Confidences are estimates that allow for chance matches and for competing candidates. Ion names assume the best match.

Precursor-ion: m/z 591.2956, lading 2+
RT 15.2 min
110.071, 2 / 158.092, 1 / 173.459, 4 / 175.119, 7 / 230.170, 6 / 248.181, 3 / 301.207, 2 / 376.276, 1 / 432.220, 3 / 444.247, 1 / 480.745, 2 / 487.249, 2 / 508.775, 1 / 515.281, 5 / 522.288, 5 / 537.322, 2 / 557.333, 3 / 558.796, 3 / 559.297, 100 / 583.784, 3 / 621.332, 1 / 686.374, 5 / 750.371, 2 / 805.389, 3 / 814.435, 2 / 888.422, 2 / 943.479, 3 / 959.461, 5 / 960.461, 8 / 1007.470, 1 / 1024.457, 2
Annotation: y1 +R = 175.119, y3 +QE = 432.220, y6 +MLE = 805.389, b3 +(+229.16)-M(+15.99)ML = 621.332, b4 +E = 750.371, b6 +QE = 1007.470, y1-NH3 = 158.092, b2-CH4SO = 444.247, b3-CH4SO = 557.333, b4-CH4SO = 686.374, b5-CH4SO = 814.435, b6-CH4SO = 943.479, precursor-CH4SO^2 = 559.297, whole tag = 230.170
Proposed sequence: (+229.16)-M(+15.99)MLEQER - 85%; alternatively something unlisted - 15%
Mods: a TMT 6/10/11-plex tag on the N-terminus and oxidation on M1
Elemental formula: C45[13C]4H85N12[15N]O16S2
Explained intensity: 72%
Bonds covered: 4 of 6
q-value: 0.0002
Protein's organism: Homo sapiens
Residues the ladder does not order: M2-L3, Q5-E6

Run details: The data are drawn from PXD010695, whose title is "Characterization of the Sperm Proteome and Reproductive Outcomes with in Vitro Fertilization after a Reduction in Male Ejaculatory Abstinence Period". The biological material was derived from Homo sapiens. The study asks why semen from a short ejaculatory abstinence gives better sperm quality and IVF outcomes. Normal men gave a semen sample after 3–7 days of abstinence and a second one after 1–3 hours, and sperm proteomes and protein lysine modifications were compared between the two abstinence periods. Conditions of this sample: material: sperm from semen; clinical group: normal. Digestion protease: trypsin. Fragmentation: HCD; instrument: Orbitrap Fusion.